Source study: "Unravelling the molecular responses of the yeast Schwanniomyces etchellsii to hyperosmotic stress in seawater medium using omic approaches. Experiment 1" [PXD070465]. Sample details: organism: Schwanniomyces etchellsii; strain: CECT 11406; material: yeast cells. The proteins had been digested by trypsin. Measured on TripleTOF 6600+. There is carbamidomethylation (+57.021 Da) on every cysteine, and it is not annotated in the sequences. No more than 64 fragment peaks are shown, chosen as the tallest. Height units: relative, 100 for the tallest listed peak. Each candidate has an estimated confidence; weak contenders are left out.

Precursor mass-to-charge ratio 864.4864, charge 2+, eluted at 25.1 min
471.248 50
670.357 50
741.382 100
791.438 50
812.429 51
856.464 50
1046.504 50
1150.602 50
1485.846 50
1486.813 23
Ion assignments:
m/z 1485.846: y15+
m/z 471.248: b4+
m/z 670.357: b6+ +QA
m/z 741.382: b7+ +A
m/z 812.429: b8+ +A
m/z 791.438: b16++
Best candidate: NKDIQAAASNALLSIAK
Estimated confidence: probable
PTMs: none
Theoretical neutral mass: 1726.9577 Da
Error: +0.3 ppm
Explained intensity: 67%
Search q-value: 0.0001
Neutral mass: 1726.958 Da
Residues whose order the peaks leave open: N1-K2, D3-I4, Q5-A6, S9-A16